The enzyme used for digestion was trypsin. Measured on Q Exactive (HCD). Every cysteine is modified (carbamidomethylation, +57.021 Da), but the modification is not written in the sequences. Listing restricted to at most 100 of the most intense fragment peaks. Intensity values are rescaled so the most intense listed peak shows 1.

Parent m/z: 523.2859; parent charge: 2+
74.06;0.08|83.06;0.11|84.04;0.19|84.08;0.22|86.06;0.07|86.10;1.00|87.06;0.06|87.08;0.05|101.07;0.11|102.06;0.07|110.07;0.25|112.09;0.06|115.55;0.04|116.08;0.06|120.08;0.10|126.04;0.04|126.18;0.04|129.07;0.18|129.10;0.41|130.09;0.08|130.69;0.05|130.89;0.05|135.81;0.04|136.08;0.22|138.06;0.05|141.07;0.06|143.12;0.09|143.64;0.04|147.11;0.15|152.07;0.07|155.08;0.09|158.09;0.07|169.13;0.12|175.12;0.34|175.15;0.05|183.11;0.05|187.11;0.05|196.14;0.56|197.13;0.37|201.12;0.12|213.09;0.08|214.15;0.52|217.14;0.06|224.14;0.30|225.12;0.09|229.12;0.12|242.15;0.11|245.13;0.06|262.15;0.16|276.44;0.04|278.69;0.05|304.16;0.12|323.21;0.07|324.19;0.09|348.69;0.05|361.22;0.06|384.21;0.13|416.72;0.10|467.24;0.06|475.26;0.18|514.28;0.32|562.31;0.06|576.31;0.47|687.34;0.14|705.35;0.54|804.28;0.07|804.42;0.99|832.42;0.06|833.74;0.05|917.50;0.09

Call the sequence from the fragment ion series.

Neutral mass 1044.557 Da (precursor m/z 523.2859, 2+).

y ladder, starting at 19.018 for water plus a proton, read from the C-terminus:
y1 175.12: +156.10 = R
y2 262.15: +87.03 = S
y3 361.22: +99.07 = V
y4 475.26: +114.04 = N
y5 576.31: +101.05 = T
y6 705.35: +129.04 = E
y7 804.42: +99.07 = V
y8 917.50: +113.08 = L/I
Subtracting the last y ion from MH+: 128.06 = Q

matched_peptide = QIVETNVSR; calculated_mass = 1044.556 Da. The ladders do not distinguish L from I.

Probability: 0.99
Matched peaks: imm. T = 74.06; imm. E-H2O = 84.04; imm. L/I = 86.10; imm. N = 87.06; a1 = 101.07; imm. E = 102.06; imm. R-NH3 = 112.09; y1-NH3 = 158.09; y1 = 175.12; int(VS) = 187.11; int(VE-CO) = 201.12; a2 = 214.15; b2-H2O = 224.14; b2-NH3 = 225.12; int(VE) = 229.12; b2 = 242.15; y2-NH3 = 245.13; y2 = 262.15; b3-H2O = 323.21; b3-NH3 = 324.19; y3 = 361.22; y4 = 475.26; p-H2O++ = 514.28; y5 = 576.31; y6-H2O = 687.34; y6 = 705.35; y7 = 804.42; y8 = 917.50